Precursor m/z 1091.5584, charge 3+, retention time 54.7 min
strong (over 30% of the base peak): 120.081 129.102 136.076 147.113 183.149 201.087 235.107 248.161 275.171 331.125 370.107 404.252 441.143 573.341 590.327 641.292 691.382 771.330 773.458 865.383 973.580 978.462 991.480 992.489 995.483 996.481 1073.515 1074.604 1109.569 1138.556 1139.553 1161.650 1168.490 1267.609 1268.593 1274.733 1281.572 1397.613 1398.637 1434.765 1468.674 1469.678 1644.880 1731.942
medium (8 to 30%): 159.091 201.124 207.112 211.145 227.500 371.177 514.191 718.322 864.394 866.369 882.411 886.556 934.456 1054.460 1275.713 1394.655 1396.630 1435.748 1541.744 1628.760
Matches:
1. (pyro)-QLC(cam)EKEPADNILFSPIC(cam)LSTSLSLAQVGAK, probability 99%
Modifications: cyclisation to pyroglutamate on the N-terminus, carbamidomethylation on C3 and carbamidomethylation on C17
Error: +2.0 ppm
Matched intensity: 41%
Backbone bonds with an ion: 17 of 29
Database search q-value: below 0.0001
Protein match: Serpin B5 (SERPINB5, A0A3Q1NF64)
Protein positions: 62-91
Organism: Bos taurus
Residues the ladder does not order: Q1-E4, K5-E6, P7-D9, P15-I16, S21-L22, S23-L24, A25-V27, G28-A29
Fragment ions: y1 at 147.113, y3 at 275.171, y6 at 573.341, y8 at 773.458, y10 at 973.580, y11 at 1074.604, y12 at 1161.650, y13 at 1274.733, y14 at 1434.765, y16 at 1644.880, y17 at 1731.942, b4 at 514.191, b6 at 771.330, b9 at 1054.460, b10 at 1168.490, b11 at 1281.572, b11 2+ at 641.292, b12 at 1394.655, b13 at 1541.744, b14 at 1628.760, y1-H2O at 129.102, y2-NH3 at 201.124, y27-H2O 2+ at 1435.748, b2-H2O at 207.112, internal-PIC(cam) at 371.177, immonium F at 120.081
Probable co-eluting peptide: SGTIFDNFLITNDEAYAEEFGNETWGVTK (3+), giving y2 at 248.161, y4 at 404.252, y5 at 590.327, y6 at 691.382, y9 at 991.480, b9 at 995.483, y10 at 1138.556, y12 at 1396.630

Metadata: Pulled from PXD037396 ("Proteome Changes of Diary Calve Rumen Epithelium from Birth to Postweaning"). The analysed material came from Bos taurus. Experimental condition: strain: Holstein; material: rumen epithelium. Peptides were generated by digestion with trypsin. The fragmentation method was HCD, and the measurements were made on Q Exactive HF.